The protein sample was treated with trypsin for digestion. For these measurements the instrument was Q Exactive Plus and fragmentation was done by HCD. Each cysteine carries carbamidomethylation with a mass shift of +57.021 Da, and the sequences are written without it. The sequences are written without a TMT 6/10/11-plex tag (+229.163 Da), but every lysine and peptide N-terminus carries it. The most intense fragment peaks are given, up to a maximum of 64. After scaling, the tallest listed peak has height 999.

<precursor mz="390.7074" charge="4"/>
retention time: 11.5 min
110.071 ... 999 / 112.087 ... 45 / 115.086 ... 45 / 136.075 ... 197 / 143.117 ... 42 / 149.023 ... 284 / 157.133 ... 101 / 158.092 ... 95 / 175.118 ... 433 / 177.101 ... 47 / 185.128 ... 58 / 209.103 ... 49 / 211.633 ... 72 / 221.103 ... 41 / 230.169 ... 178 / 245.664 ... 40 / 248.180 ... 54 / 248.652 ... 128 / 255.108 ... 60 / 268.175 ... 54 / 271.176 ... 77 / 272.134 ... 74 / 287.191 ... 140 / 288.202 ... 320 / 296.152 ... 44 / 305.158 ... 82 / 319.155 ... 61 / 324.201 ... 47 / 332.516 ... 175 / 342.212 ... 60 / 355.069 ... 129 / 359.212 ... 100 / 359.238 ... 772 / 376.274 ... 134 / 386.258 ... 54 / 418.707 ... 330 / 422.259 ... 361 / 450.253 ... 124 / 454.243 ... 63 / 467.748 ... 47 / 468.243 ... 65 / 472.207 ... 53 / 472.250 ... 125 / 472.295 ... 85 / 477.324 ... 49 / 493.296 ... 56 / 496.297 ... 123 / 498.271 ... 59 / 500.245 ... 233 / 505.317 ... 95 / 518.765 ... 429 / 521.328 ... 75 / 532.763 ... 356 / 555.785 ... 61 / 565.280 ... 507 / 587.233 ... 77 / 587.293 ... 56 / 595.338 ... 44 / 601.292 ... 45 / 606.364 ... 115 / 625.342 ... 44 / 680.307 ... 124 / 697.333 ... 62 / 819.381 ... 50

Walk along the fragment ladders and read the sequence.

A neutral mass of 1558.800 Da follows from the precursor at m/z 390.7074 with charge 4+.

y ions: C-terminus first, starting mass water plus a proton (19.018):
y1 175.118: +156.100 = R
y2 288.202: +113.084 = L/I
y3 359.238: +71.036 = A
y4 496.297: +137.059 = H
y5 625.342: +129.045 = E
The gap from the last y ion to the whole peptide (MH+) is 934.47, which corresponds to residues left unassigned

b ladder, starting at 1.007 for a proton, read from the N-terminus:
b1 287.191: +286.184 = G with the terminal +229.16
b2 450.253: +163.062 = Y
b3 565.280: +115.027 = D
b4 680.307: +115.027 = D

From b 680.307, y 625.342 and the neutral mass: 255.17 = tentatively R + V, order unknown

What the steps support is GYDD<255.17>EHALR; they leave the rest open. Read L as L or I.

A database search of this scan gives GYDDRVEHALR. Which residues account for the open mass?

RV weighs 255.170, for the gap of 255.17.
Whole peptide: calculated 1558.805 Da, measured 1558.800.

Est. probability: 99%
Peaks accounted for:
* 110.071 = H immonium
* 359.238 = y3
* 565.280 = b3
* 175.118 = y1
* 422.259 = a2
* 532.763 = b7++
* 418.707 = b5++
* 288.202 = y2
* 500.245 = int. DRVE
* 136.075 = Y immonium
* 230.169 = cleaved tag
* 332.516 = y8+++
* 287.191 = b1
* 248.652 = y4++
* 450.253 = b2
* 680.307 = b4
* 496.297 = y4
* 157.133 = int. AL-CO
* 158.092 = y1-NH3
* 271.176 = y2-NH3
* 272.134 = int. DR
* 468.243 = b6++
* 555.785 = y9++
* 342.212 = y3-NH3
* 498.271 = y8++
* 185.128 = int. AL
* 819.381 = b5-NH3
* 209.103 = int. HA
* 112.087 = R-NH3 immonium
* 601.292 = b8++
* 625.342 = y5